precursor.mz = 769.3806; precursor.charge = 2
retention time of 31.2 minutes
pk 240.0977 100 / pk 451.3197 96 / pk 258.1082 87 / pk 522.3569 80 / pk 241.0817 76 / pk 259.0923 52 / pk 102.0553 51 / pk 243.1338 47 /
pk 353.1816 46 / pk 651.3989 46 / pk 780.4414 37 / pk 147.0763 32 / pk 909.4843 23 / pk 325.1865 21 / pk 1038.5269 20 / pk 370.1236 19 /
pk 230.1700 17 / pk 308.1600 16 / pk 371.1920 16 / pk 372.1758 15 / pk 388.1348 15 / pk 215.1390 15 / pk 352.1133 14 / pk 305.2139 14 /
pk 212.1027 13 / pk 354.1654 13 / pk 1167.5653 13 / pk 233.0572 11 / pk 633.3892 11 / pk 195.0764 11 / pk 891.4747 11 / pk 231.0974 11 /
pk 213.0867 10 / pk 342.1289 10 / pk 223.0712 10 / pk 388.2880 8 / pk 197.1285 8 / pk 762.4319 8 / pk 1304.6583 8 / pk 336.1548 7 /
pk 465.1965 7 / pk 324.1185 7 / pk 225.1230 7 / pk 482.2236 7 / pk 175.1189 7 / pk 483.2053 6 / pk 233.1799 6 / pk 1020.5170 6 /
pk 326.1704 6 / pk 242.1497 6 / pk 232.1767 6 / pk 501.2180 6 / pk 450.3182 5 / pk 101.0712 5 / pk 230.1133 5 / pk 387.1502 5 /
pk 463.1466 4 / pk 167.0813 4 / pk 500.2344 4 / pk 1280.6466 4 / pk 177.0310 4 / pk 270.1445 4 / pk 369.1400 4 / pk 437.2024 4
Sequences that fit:
* EQLEEEEEAK[+304.2071], 99%
Mods: a TMTpro tag on K10
Explained intensity: 78%
Backbone bonds with an ion: 8 of 9
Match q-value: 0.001
From protein: Myosin-9 (MYH9, P35579)
Location: 1343-1352
Species: Homo sapiens
Residues the ladder does not order: E1-Q2
Identified fragments:
pk 240.0977 100 [b2-H2O] / pk 451.3197 96 [y1] / pk 258.1082 87 [b2] / pk 522.3569 80 [y2] / pk 241.0817 76 [b2-NH3] / pk 259.0923 52 [internal-EE] / pk 102.0553 51 [a1] / pk 243.1338 47 [internal-LE] /
pk 353.1816 46 [b3-H2O] / pk 651.3989 46 [y3] / pk 780.4414 37 [y4] / pk 147.0763 32 [n/a] / pk 909.4843 23 [y5] / pk 325.1865 21 [n/a] / pk 1038.5269 20 [y6] / pk 370.1236 19 [internal-EEE-H2O] /
pk 230.1700 17 [n/a] / pk 308.1600 16 [n/a] / pk 371.1920 16 [b3] / pk 372.1758 15 [internal-LEE] / pk 388.1348 15 [internal-EEE] / pk 215.1390 15 [internal-LE-CO] / pk 352.1133 14 [n/a] / pk 305.2139 14 [whole tag] /
pk 212.1027 13 [n/a] / pk 354.1654 13 [b3-NH3] / pk 1167.5653 13 [y7] / pk 233.0572 11 [n/a] / pk 633.3892 11 [y3-H2O] / pk 195.0764 11 [n/a] / pk 891.4747 11 [y5-H2O] / pk 231.0974 11 [internal-EE-CO] /
pk 213.0867 10 [n/a] / pk 342.1289 10 [n/a] / pk 223.0712 10 [n/a] / pk 388.2880 8 [n/a] / pk 197.1285 8 [n/a] / pk 762.4319 8 [y4-H2O] / pk 1304.6583 8 [n/a] / pk 336.1548 7 [n/a] /
pk 465.1965 7 [n/a] / pk 324.1185 7 [n/a] / pk 225.1230 7 [internal-LE-H2O] / pk 482.2236 7 [b4-H2O] / pk 175.1189 7 [n/a] / pk 483.2053 6 [b4-NH3] / pk 233.1799 6 [n/a] / pk 1020.5170 6 [y6-H2O] /
pk 326.1704 6 [n/a] / pk 242.1497 6 [internal-QL] / pk 232.1767 6 [n/a] / pk 501.2180 6 [internal-LEEE] / pk 450.3182 5 [n/a] / pk 101.0712 5 [immonium Q] / pk 230.1133 5 [a2] / pk 387.1502 5 [n/a] /
pk 463.1466 4 [n/a] / pk 167.0813 4 [n/a] / pk 500.2344 4 [b4] / pk 1280.6466 4 [y8] / pk 177.0310 4 [n/a] / pk 270.1445 4 [n/a] / pk 369.1400 4 [n/a] / pk 437.2024 4 [n/a]

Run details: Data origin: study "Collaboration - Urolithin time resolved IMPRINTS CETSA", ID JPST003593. Taxon: Homo sapiens. Digestion protease: trypsin. Instrument used: Q Exactive. Fragmentation used: HCD.